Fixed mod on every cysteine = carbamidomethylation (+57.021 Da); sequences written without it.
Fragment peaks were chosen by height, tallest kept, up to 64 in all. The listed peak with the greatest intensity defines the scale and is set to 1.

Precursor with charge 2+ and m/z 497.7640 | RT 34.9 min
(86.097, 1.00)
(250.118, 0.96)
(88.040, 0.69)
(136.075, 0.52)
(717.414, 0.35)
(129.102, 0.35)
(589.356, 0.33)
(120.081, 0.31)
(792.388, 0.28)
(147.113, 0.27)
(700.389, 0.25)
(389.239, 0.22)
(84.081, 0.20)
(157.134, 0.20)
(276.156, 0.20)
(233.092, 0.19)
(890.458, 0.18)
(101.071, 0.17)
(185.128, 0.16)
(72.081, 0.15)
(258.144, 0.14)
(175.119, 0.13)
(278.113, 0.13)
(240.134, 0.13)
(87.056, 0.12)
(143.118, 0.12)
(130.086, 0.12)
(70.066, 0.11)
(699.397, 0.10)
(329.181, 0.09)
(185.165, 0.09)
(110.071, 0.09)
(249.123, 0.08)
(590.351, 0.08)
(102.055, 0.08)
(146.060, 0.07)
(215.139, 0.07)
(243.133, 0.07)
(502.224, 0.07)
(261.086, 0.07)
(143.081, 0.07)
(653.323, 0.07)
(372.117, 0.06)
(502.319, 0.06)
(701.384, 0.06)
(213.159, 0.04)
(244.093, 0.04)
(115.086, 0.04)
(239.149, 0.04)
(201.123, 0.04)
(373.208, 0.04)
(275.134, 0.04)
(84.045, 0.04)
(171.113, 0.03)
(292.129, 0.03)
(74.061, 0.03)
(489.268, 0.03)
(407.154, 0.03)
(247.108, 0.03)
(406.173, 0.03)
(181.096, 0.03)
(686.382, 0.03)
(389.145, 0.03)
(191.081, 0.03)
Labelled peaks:
| m/z | ion |
|---|---|
| 86.097 | immonium L/I |
| 250.118 | a2 |
| 136.075 | immonium Y |
| 717.414 | y6 |
| 129.102 | y1-H2O |
| 589.356 | y5 |
| 147.113 | y1 |
| 700.389 | y6-NH3 |
| 389.239 | y3 |
| 84.081 | immonium K-NH3 |
| 276.156 | y2 |
| 101.071 | immonium Q |
| 258.144 | y2-H2O |
| 278.113 | b2 |
| 87.056 | a1 |
| 130.086 | y1-NH3 |
| 699.397 | y6-H2O |
| 329.181 | int(QSI) |
| 102.055 | immonium E |
| 215.139 | int(IE-CO) |
| 243.133 | int(IE) |
| 261.086 | b2-NH3 |
| 502.319 | y4 |
| 201.123 | int(SI) |
| 84.045 | immonium E-H2O |
| 292.129 | int(YQ) |
| 406.173 | b3 |
| 389.145 | b3-NH3 |
Sequence: NYQSIIEK, almost certain, 99%
Modified residues: none
Theoretical neutral mass: 993.5131 Da
Mass error: +0.3 ppm
Intensity explained: 61%
Bonds covered: 6 of 7

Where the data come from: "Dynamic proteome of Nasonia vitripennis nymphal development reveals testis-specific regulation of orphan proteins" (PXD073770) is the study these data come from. The sample originates from Nasonia vitripennis. Proteolysis was carried out with trypsin. Source instrument: Q Exactive HF.